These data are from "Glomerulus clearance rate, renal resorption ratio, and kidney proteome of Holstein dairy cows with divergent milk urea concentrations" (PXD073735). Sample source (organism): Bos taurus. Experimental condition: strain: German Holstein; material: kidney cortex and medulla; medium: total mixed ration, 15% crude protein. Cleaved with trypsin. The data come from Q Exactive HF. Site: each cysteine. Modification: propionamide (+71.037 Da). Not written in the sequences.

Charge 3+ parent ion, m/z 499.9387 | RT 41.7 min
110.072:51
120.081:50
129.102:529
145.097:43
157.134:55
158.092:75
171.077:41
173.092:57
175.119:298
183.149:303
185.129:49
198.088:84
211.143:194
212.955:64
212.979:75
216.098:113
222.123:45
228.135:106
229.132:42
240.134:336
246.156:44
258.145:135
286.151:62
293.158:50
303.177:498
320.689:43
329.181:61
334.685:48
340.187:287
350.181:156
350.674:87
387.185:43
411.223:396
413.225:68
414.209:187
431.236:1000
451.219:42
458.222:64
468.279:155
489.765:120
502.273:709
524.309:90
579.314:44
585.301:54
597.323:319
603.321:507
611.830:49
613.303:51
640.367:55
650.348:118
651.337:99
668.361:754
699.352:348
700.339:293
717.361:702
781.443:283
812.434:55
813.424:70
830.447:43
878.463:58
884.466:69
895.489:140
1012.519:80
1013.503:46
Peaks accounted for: {"175.12": "y1+ +R", "246.16": "y2+ +A", "303.18": "y3+ +G", "431.24": "y4+ +Q", "502.27": "y5+ +A", "603.32": "y6+ +T", "717.36": "y7+ +N", "830.45": "y8+ +L", "258.15": "b2+ +KE", "468.28": "b4+ +PI", "597.32": "b5+ +E", "668.36": "b6+ +A", "334.69": "b6++", "781.44": "b7+ +L", "895.49": "b8+ +N", "158.09": "y1-NH3+", "229.13": "y2-NH3+", "286.15": "y3-NH3+", "413.23": "y4-H2O+", "414.21": "y4-NH3+", "293.16": "y6-H2O++", "699.35": "y7-H2O+", "700.34": "y7-NH3+", "350.18": "y7-H2O++", "350.67": "y7-NH3++", "812.43": "y8-H2O+", "813.42": "y8-NH3+", "884.47": "y9-NH3+", "1012.52": "y10-H2O+", "1013.50": "y10-NH3+", "611.83": "y12-H2O++", "240.13": "b2-H2O+", "579.31": "b5-H2O+", "650.35": "b6-H2O+", "651.34": "b6-NH3+", "878.46": "b8-NH3+", "489.77": "b9-H2O++", "640.37": "a6+", "145.10": "TA-CO internal", "157.13": "AL-CO internal", "173.09": "TA internal", "183.15": "PI-CO internal", "185.13": "AL internal", "198.09": "NT-H2O internal", "211.14": "PI internal", "216.10": "NT internal", "228.14": "LN internal", "329.18": "LNT internal", "340.19": "EPI internal", "411.22": "PIEA internal", "524.31": "PIEAL internal"}
Plausible peptides:
* KEPIEALNTAQGAR [99%]
Modifications: none | Elemental formula: C63H108N20O22 | Precursor mass error: -0.3 ppm | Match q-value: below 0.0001 | Protein's organism: Bos taurus | Neutral mass: 1496.794 Da | Order not fixed by the main ion series: K1-E2, P3-I4